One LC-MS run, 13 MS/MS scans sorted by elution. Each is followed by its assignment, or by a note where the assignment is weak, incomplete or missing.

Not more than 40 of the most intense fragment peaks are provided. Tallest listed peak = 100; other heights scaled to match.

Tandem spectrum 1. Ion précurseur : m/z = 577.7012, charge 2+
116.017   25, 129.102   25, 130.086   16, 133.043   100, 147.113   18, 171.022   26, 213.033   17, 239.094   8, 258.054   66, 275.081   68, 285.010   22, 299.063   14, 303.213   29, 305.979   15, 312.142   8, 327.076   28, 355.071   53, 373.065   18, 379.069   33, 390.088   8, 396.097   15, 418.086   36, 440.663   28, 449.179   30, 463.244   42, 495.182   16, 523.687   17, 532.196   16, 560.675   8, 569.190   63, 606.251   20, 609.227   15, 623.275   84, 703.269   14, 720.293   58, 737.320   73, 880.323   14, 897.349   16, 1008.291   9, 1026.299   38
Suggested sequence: C[Carbamidomethyl]N[Ammonia-loss]C[Carbamidomethyl]NC[Carbamidomethyl]C[Carbamidomethyl]RK 45% / C[Carbamidomethyl]NC[Carbamidomethyl]N[Ammonia-loss]C[Carbamidomethyl]C[Carbamidomethyl]RK 30%
Explained peaks, taking the likeliest candidate:
mz,ion
147.113,y1
303.213,y2
463.244,y3
623.275,y4
312.142,y4^2
737.320,y5
897.349,y6
449.179,y6^2
258.054,b2
418.086,b3
1008.291,b7
129.102,y1-H2O
130.086,y1-NH3
606.251,y4-NH3
720.293,y5-NH3
880.323,y6-NH3
440.663,y6-NH3^2
133.043,a1
390.088,a3
569.190,precursor-NH3^2
275.081,C[Carbamidomethyl]N internal

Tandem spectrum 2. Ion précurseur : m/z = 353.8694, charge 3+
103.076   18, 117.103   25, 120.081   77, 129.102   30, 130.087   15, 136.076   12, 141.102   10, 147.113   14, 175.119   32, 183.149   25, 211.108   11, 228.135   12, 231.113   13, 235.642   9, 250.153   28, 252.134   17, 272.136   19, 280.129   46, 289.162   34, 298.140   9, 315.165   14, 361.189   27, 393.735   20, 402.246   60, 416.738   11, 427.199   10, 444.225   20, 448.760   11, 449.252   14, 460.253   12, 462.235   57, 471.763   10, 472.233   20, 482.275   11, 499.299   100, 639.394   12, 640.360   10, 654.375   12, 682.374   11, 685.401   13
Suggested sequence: [Carbamidomethyl]-EKFVPLNR 55% / EK[Carbamidomethyl]FVPLNR 15%
Explained peaks, taking the likeliest candidate:
mz,ion
175.119,y1
289.162,y2
402.246,y3
499.299,y4
250.153,y4^2
315.165,b2
462.235,b3
272.136,y2-NH3
482.275,y4-NH3
298.140,b2-NH3
444.225,b3-H2O
228.135,LN internal
120.081,F immonium

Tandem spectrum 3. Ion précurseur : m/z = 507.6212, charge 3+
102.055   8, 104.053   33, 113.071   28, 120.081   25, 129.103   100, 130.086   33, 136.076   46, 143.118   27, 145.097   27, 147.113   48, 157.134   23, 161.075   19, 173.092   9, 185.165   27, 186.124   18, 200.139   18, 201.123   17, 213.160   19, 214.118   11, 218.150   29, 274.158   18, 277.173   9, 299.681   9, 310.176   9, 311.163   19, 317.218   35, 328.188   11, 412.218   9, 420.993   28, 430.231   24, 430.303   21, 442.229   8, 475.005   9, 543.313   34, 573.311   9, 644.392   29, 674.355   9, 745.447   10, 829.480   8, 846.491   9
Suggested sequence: TAKEIMTTDVIVAK picked at isotope +1 99%
Explained peaks:
mz,ion
147.113,y1
218.150,y2
317.218,y3
430.303,y4
644.392,y6
745.447,y7
846.491,y8
173.092,b2
430.231,b4
543.313,b5
674.355,b6
129.103,y1-H2O
130.086,y1-NH3
200.139,y2-H2O
201.123,y2-NH3
412.218,b4-H2O
145.097,a2
185.165,VI-CO internal
213.160,VI internal
328.188,DVI internal
102.055,E immonium
104.053,M immonium

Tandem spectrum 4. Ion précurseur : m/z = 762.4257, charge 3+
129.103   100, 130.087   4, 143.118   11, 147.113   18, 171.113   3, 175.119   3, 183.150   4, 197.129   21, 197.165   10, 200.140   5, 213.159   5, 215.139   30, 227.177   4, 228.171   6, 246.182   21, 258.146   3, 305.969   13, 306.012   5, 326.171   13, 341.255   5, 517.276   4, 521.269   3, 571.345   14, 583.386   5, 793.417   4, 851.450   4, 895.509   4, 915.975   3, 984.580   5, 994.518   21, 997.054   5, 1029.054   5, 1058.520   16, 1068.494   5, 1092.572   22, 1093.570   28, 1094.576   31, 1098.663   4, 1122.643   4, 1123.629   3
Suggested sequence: KVILETQTAIKPENM[Oxidation]PLDVK picked at isotope +2 85%
Explained peaks:
mz,ion
147.113,y1
246.182,y2
571.345,y5
1058.520,y9
228.171,b2
341.255,b3
583.386,b5
984.580,b9
129.103,y1-H2O
130.087,y1-NH3
994.518,y9-CH4SO
326.171,PLD internal

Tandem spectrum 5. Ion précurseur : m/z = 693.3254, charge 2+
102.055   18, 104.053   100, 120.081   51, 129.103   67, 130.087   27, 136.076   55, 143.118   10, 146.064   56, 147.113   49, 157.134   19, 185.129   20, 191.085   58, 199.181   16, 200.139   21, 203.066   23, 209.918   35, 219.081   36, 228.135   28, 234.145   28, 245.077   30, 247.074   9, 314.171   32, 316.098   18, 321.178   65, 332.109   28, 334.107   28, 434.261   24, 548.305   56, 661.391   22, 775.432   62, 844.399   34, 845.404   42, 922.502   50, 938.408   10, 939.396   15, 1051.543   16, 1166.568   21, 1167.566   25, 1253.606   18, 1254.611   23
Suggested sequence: MSDEFNINISSK picked at isotope +1 99%
Explained peaks:
mz,ion
147.113,y1
234.145,y2
321.178,y3
434.261,y4
548.305,y5
661.391,y6
775.432,y7
922.502,y8
1051.543,y9
1166.568,y10
1253.606,y11
219.081,b2
334.107,b3
129.103,y1-H2O
130.087,y1-NH3
316.098,b3-H2O
191.085,a2
200.139,NI-CO internal
203.066,SD internal
228.135,NI internal
245.077,DE internal
332.109,SDE internal
102.055,E immonium
104.053,M immonium
120.081,F immonium
1167.566,y10 iso1
1254.611,y11 iso1

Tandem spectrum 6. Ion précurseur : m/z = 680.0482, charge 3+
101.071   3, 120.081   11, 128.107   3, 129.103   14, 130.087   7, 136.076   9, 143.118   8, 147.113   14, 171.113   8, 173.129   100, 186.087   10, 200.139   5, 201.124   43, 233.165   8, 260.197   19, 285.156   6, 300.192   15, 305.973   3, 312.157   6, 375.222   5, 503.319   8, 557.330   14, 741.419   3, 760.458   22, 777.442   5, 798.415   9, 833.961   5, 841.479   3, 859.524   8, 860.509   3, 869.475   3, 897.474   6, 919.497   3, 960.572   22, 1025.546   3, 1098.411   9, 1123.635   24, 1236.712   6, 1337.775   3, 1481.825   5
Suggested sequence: SIVANAGSTLYTVGSIKDIK picked at isotope +1 99%
Explained peaks:
mz,ion
147.113,y1
260.197,y2
375.222,y3
503.319,y4
760.458,y7
859.524,y8
960.572,y9
1123.635,y10
1236.712,y11
1337.775,y12
1481.825,y14
741.419,y14^2
833.961,y16^2
869.475,y17^2
201.124,b2
300.192,b3
129.103,y1-H2O
130.087,y1-NH3
897.474,b10-NH3
173.129,a2
143.118,VA-CO internal
171.113,VA internal
186.087,AN internal
285.156,VAN internal
136.076,Y immonium

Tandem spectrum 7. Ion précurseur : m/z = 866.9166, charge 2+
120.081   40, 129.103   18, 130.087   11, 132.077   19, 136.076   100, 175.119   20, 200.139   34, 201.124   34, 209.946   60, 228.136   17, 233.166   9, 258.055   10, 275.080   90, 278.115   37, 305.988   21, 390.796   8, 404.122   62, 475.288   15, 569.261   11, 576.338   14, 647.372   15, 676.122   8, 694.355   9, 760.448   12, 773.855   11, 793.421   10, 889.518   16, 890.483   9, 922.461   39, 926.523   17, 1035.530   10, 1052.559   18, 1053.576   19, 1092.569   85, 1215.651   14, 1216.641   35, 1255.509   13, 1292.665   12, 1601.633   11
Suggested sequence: NC[Carbamidomethyl]EIYYEIATSQLK picked at isotope +1 99%
Explained peaks:
mz,ion
475.288,y4
576.338,y5
647.372,y6
760.448,y7
1052.559,y9
275.080,b2
404.122,b3
129.103,y1-H2O
130.087,y1-NH3
1035.530,y9-NH3
258.055,b2-NH3
569.261,EIYY internal
136.076,Y immonium

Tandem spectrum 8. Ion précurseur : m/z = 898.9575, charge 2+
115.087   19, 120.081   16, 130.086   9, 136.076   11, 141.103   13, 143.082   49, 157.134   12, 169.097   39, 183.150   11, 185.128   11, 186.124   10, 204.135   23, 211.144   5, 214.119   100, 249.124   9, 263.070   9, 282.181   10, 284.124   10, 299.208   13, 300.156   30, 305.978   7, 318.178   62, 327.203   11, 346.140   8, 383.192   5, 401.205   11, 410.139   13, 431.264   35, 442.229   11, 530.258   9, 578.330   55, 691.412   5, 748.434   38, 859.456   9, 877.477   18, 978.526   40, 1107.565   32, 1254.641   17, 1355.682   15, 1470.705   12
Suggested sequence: no confident match

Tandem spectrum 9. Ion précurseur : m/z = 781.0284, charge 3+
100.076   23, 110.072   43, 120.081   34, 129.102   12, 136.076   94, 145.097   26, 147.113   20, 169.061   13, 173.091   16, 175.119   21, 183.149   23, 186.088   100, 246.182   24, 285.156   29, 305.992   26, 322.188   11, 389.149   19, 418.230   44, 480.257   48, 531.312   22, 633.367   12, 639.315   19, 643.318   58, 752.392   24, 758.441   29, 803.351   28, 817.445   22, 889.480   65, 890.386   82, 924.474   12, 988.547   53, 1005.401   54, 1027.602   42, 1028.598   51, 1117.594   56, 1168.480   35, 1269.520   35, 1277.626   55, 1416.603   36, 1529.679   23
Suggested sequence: ATTESLAHLFTYDSC[Carbamidomethyl]YGTFR picked at isotope +1 99%
Explained peaks:
mz,ion
175.119,y1
322.188,y2
480.257,y4
643.318,y5
803.351,y6
890.386,y7
1005.401,y8
1168.480,y9
1269.520,y10
1416.603,y11
1529.679,y12
173.091,b2
924.474,b9
145.097,a2
110.072,H immonium
120.081,F immonium
136.076,Y immonium

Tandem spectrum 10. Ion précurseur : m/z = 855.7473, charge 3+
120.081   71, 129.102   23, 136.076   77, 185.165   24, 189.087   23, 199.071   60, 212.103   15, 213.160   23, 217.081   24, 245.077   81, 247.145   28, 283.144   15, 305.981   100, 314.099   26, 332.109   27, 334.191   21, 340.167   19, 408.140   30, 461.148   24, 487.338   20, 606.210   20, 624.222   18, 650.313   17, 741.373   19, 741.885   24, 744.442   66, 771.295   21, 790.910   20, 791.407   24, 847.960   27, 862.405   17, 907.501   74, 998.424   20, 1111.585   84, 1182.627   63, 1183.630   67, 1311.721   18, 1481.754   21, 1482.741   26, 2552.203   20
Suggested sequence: DTDEYFVIVGN[Deamidated]GAAGFYAADAIRK picked at isotope +1 85%
Explained peaks:
mz,ion
487.338,y4
744.442,y7
907.501,y8
1111.585,y10
1182.627,y11
1482.741,y15
791.407,y16^2
847.960,y17^2
217.081,b2
332.109,b3
461.148,b4
624.222,b5
771.295,b6
129.102,y1-H2O
199.071,b2-H2O
314.099,b3-H2O
606.210,b5-H2O
189.087,a2
185.165,VI-CO internal
213.160,VI internal
245.077,DE internal
247.145,FV internal
408.140,DEY internal
120.081,F immonium
136.076,Y immonium
1183.630,y11 iso1

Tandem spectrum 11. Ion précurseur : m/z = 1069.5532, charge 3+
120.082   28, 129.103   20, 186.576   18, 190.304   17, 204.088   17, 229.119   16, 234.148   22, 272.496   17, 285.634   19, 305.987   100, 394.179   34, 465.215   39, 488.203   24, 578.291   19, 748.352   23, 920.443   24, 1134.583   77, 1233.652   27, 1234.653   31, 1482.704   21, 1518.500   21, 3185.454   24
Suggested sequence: VSEGDVLFVEKLEANAGDVVTLNEVLAC[Carbamidomethyl]SK picked at isotope +1 85%
Explained peaks:
mz,ion
234.148,y2
394.179,y3
465.215,y4
578.291,y5
920.443,y8
1134.583,y10
1233.652,y11
488.203,b5
129.103,y1-H2O
229.119,VE internal
120.082,F immonium
1234.653,y11 iso1

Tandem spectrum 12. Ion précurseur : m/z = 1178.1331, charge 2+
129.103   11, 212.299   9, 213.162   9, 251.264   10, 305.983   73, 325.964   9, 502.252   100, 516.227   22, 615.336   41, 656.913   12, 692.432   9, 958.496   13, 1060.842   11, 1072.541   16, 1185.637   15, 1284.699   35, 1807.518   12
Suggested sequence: IAN[Deamidated]SEISELIVLDTIQLPEEK 90%
Explained peaks:
mz,ion
502.252,y4
615.336,y5
1072.541,y9
1185.637,y10
1284.699,y11
516.227,b5
129.103,y1-H2O

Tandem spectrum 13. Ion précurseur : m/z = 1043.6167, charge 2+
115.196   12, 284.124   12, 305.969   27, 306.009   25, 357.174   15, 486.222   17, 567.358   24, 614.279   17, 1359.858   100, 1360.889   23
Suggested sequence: [Carbamyl]-AIEEAGIPTIIIAALPPVVR 40%
Explained peaks:
mz,ion
567.358,y5
1359.858,y13
357.174,b3
486.222,b4
614.279,b6

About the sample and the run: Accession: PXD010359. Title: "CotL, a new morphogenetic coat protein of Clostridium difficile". In terms of species, the sample is from Clostridioides difficile 630. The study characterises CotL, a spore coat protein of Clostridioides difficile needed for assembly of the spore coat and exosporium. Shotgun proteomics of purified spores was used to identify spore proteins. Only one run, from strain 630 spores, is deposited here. Sample conditions: strain: 630; material: spores; extract: total spore proteins, urea 8 M. Cleaved with trypsin. Note that the data were acquired on Q Exactive HF with HCD fragmentation.